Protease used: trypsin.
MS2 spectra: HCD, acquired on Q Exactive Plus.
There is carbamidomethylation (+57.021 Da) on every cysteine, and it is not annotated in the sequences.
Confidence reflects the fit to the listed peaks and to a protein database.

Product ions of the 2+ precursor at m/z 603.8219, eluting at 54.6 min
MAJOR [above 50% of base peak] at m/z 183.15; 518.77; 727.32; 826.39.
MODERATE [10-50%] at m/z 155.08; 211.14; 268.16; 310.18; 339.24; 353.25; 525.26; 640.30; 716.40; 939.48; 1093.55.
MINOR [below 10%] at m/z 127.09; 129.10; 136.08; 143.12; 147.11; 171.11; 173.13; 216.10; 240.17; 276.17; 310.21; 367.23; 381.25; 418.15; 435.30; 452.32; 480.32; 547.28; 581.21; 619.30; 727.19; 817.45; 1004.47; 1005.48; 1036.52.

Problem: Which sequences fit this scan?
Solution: LGPLVSDSQYK (firm, 99%)

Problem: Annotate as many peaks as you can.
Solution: y7 = 826.39, y6 = 727.32, y9^2 = 518.77, int PL-CO = 183.15, int PL = 211.14, b3 = 268.16, y8 = 939.48, int GP = 155.08, a4 = 353.25, y4 = 525.26, y10 = 1093.55, y2 = 310.18, y5 = 640.30, b4 = 381.25, a5 = 452.32, int GP-CO = 127.09, int PLV = 310.21, b2 = 171.11, y1 = 147.11, int GPLV = 367.23, y9 = 1036.52, y1-H2O = 129.10, a3 = 240.17, int SQ = 216.10, y10^2 = 547.28, int SDSQ = 418.15, imm Y = 136.08, b5 = 480.32, a2 = 143.12

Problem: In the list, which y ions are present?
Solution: y1, y2, y4, y5, y6, y7, y8, y9 and y10.

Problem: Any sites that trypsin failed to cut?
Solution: No, none.

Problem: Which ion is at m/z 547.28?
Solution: Assignment for m/z 547.28: y10^2, i.e. the last 10 residues (GPLVSDSQYK), charge 2+.

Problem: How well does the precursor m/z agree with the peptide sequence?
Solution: The theoretical value, m/z 603.8219, yields a relative error of 0.0 ppm.